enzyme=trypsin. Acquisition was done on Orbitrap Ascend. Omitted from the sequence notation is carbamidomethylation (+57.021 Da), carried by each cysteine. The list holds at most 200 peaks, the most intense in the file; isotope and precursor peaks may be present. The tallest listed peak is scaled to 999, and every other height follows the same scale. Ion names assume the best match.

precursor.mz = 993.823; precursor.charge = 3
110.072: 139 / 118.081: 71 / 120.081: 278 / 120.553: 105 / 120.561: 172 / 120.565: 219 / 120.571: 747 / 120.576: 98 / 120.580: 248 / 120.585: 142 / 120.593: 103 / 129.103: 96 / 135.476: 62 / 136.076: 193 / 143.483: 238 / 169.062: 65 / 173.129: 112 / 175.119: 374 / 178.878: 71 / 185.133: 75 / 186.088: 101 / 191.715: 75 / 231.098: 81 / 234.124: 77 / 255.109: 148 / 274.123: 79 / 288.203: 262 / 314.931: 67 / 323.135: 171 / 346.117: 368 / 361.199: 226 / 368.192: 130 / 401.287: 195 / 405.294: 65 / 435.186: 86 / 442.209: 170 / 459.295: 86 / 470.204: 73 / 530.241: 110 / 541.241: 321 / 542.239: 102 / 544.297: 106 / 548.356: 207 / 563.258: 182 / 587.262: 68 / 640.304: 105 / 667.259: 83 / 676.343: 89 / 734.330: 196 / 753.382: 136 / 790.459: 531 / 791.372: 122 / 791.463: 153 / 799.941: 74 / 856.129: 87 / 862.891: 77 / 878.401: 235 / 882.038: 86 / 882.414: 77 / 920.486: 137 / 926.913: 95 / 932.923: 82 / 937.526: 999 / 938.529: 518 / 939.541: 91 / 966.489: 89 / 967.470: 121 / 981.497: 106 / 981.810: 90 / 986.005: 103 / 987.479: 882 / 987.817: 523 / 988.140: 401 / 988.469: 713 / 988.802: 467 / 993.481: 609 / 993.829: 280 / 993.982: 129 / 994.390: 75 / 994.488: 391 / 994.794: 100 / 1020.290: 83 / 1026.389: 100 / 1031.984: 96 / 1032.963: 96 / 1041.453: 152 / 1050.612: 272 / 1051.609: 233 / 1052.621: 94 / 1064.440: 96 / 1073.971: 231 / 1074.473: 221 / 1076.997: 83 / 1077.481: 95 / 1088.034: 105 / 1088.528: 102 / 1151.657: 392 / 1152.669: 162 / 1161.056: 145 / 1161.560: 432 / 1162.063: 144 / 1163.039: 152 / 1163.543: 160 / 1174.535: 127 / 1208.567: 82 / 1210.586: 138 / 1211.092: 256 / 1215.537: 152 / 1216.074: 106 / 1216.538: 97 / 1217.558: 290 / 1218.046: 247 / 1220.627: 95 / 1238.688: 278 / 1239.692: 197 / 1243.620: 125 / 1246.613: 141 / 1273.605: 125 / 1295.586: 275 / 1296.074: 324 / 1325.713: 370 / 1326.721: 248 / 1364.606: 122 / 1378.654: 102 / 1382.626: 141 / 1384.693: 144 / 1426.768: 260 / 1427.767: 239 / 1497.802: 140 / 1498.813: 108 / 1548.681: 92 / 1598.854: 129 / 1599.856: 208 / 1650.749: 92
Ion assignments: 175.119 (y1 +R), 288.203 (y2 +L), 401.287 (y3 +L), 548.356 (y4 +F), 790.459 (y6 +NQ), 937.526 (y7 +F), 1050.612 (y8 +L), 1151.657 (y9 +T), 1238.688 (y10 +S), 1325.713 (y11 +S), 1426.768 (y12 +T), 1497.802 (y13 +A), 1598.854 (y14 +T), 186.088 (b2 +GQ), 346.117 (b3 +C), 530.241 (b5 +IA), 587.262 (b6 +G), 734.330 (b7 +F), 1064.440 (b10 +DNT), 169.062 (b2-NH3), 1364.606 (b13-NH3), 993.829 (precursor+++), 120.081 (imm(F)), 791.463 (y6 iso1), 938.529 (y7 iso1), 1051.609 (y8 iso1), 1052.621 (y8 iso2), 1152.669 (y9 iso1), 1239.692 (y10 iso1), 1326.721 (y11 iso1), 1427.767 (y12 iso1), 1498.813 (y13 iso1), 1599.856 (y14 iso1)
Best candidate: GQCIAGFDNTGFITATSSTLFNQFLLR (99%)
Modified residues: only the fixed ones
Elemental formula: C133H203N35O41S
Intensity explained: 33%
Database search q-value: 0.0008
Measured neutral mass: 2978.447 Da
Residues the ladder does not order: G1-Q2, I4-A5, D8-T10, G11-I13, N22-Q23